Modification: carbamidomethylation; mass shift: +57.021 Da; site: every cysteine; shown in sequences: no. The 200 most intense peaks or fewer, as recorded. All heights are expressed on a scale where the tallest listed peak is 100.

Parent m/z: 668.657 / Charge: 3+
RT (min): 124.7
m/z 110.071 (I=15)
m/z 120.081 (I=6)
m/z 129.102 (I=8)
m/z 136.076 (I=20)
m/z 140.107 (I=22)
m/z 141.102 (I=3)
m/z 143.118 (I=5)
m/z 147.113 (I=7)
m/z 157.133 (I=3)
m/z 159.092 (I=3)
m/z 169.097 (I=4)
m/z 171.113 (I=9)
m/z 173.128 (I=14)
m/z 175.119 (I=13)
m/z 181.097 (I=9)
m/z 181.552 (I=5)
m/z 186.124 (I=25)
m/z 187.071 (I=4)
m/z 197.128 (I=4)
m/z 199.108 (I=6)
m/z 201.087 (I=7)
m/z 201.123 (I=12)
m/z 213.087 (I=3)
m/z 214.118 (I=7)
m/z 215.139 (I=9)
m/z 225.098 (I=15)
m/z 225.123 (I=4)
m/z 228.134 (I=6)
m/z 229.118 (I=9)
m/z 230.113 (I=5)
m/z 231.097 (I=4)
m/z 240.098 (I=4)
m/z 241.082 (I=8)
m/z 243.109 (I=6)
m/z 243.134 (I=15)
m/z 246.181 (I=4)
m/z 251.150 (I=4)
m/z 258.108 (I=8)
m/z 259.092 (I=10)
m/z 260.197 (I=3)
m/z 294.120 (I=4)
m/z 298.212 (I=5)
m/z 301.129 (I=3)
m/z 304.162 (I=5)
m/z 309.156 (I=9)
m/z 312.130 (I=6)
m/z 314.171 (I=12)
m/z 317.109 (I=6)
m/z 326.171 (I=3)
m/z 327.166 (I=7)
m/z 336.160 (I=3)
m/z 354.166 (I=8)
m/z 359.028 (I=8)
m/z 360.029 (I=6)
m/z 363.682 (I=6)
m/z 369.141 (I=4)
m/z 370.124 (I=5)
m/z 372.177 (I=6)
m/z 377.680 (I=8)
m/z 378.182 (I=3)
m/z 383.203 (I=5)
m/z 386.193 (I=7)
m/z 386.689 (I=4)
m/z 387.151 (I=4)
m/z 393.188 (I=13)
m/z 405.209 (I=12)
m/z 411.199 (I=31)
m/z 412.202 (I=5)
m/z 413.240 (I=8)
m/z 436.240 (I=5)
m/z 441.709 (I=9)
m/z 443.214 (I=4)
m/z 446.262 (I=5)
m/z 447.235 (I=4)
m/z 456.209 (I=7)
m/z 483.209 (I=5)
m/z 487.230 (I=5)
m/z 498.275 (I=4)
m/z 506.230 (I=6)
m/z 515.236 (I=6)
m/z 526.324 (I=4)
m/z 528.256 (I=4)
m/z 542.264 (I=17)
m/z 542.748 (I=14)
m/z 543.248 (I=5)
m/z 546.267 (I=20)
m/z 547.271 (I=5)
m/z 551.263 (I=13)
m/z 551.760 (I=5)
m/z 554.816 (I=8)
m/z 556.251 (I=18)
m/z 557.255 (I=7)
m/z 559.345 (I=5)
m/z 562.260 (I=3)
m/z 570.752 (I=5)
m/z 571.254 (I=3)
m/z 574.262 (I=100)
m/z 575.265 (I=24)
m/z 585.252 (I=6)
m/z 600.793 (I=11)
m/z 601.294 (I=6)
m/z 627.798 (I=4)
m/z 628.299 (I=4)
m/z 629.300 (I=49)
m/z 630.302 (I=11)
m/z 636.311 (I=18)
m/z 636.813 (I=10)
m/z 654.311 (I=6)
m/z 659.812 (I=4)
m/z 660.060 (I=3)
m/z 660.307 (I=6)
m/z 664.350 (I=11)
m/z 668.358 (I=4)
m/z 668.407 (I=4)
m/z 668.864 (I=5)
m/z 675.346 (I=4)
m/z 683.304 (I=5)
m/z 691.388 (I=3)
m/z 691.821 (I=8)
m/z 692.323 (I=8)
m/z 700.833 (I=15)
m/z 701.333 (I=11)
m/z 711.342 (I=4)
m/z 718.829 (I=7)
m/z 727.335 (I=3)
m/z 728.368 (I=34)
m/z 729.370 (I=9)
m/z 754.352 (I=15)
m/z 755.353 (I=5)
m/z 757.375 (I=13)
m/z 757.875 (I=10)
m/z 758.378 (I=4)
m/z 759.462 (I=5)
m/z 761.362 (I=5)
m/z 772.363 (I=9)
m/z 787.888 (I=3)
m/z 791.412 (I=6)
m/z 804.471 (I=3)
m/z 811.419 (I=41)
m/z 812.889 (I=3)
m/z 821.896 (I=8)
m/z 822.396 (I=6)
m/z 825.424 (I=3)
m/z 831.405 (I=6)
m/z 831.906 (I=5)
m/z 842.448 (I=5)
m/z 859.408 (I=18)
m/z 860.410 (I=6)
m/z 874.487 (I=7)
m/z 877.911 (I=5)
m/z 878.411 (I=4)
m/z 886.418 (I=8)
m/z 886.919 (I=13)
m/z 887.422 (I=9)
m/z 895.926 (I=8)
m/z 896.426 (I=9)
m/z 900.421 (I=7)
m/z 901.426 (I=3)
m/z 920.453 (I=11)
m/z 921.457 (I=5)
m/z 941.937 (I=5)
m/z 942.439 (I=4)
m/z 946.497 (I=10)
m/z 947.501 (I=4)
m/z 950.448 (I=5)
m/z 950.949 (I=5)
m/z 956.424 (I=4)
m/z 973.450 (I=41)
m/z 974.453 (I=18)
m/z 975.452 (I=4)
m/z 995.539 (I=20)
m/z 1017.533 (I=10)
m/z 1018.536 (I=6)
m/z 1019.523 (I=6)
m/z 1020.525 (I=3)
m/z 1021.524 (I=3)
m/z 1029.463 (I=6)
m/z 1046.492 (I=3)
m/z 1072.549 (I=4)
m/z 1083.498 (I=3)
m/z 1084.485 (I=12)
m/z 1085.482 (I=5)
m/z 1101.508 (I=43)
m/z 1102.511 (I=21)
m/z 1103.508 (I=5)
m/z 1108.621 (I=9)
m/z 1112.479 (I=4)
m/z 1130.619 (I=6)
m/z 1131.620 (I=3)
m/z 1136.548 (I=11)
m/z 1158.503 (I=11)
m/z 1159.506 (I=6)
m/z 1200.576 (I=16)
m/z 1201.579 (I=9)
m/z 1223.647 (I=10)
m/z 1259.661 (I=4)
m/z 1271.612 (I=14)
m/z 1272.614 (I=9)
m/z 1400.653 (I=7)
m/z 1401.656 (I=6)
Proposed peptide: NVESGEEELASK[Propionyl]LDHYK (unlikely, 35%); else other (likely, 65%)
Neutral mass: 2002.949 Da
Fragment annotation: 110.071: H immonium; 129.102: y(1)-H2O+; 136.076: Y immonium; 147.113: y(1)+; 186.124: a(2)+; 214.118: b(2)+; 447.235: y(3)+; 562.260: y(4)+; 675.346: y(5)+; 787.888: y(13)++; 831.405: y(14)++; 831.906: y(14)++ isotope; 842.448: y(6)-NH3+; 886.919: y(15)-H2O++; 887.422: y(15)-H2O++ isotope; 895.926: y(15)++; 896.426: y(15)++ isotope; 946.497: y(7)+; 947.501: y(7)+ isotope; 1017.533: y(8)+; 1018.536: y(8)+ isotope; 1130.619: y(9)+; 1131.620: y(9)+ isotope; 1259.661: y(10)+

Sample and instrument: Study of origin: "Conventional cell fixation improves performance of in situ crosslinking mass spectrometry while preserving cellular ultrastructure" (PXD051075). Species in the dataset: Escherichia coli and Homo sapiens. Sample conditions: strain: A549; material: cells; treatment: no fixation; dose: 1 mM labeling reagent; time: 30 min labeling; medium: Ham's F-12K with 10% FBS. Proteolysis: trypsin. Spectra were recorded on Orbitrap Eclipse using HCD fragmentation.